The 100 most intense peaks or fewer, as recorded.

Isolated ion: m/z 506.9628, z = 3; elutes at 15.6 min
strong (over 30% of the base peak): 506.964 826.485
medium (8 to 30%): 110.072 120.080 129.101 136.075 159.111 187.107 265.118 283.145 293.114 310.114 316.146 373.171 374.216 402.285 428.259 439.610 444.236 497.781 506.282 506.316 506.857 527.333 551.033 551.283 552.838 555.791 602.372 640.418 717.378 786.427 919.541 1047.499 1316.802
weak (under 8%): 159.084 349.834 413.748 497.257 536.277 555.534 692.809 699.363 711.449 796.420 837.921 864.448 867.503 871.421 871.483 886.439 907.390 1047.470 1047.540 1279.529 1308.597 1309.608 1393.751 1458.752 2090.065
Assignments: 919.54 y8; 552.84 y10^2; 602.37 y11^2; 1316.80 y12; 439.61 y12^3; 316.15 b3; 867.50 b9; 506.96 prec^3; 110.07 imm. H
Best hit: SDIVGKPVAHLLNR
Estimated confidence: highly likely, 90%
Competing matches: none close
Modifications: none
Chemical formula: C67H115N21O19
Precursor error: -0.8 ppm
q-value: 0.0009
Stretches of unproven order: S1-D2, G5-K6, P7-A9, H10-R14

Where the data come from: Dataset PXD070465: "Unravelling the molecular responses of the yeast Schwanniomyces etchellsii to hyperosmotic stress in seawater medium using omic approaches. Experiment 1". The sample: organism: Schwanniomyces etchellsii; strain: CECT 11406; material: yeast cells. Digestion protease: trypsin. Acquisition instrument: TripleTOF 6600+.